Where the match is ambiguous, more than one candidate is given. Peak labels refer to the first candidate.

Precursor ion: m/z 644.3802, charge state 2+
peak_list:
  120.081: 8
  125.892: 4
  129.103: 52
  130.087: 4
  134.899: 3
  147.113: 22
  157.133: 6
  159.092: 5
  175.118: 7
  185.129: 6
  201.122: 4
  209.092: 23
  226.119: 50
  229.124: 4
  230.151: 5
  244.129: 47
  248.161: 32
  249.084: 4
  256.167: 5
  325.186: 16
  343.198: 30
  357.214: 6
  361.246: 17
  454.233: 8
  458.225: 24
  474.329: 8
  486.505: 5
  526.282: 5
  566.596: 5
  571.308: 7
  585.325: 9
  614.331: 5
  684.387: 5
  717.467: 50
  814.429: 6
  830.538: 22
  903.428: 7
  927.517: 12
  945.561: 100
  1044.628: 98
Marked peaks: 129.103 is y1-H2O, 130.087 is y1-NH3, 147.113 is y1, 226.119 is b2-H2O, 230.151 is y2-H2O, 244.129 is b2, 248.161 is y2, 325.186 is b3-H2O, 343.198 is b3, 357.214 is internal IGSV, 361.246 is y3, 458.225 is b4, 474.329 is y4, 571.308 is b5, 814.429 is b8, 830.538 is y8, 927.517 is b9, 945.561 is y9, 1044.628 is y10
Rank 1: DKVDIGSVIITK (high)
Monoisotopic mass: 1286.7446 Da
Precursor mass error: +1.0 ppm
Bonds covered: 8 of 11
Source protein: Signal recognition particle 54 kDa protein (LOC113506701, A0A7E5WWW4)
Position in protein: 238-249
Species: Trichoplusia ni

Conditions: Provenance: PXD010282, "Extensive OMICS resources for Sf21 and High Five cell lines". The study covers Spodoptera frugiperda and Trichoplusia ni. Conditions of this sample: strain: High Five; material: cells; extract: tryptic peptides, high pH reversed-phase prefractionated; method: MaxQuant Andromeda peak list, HCD FTMS. enzyme=trypsin. Where isotope peaks gave a fragment's charge, it was converted to its singly charged m/z.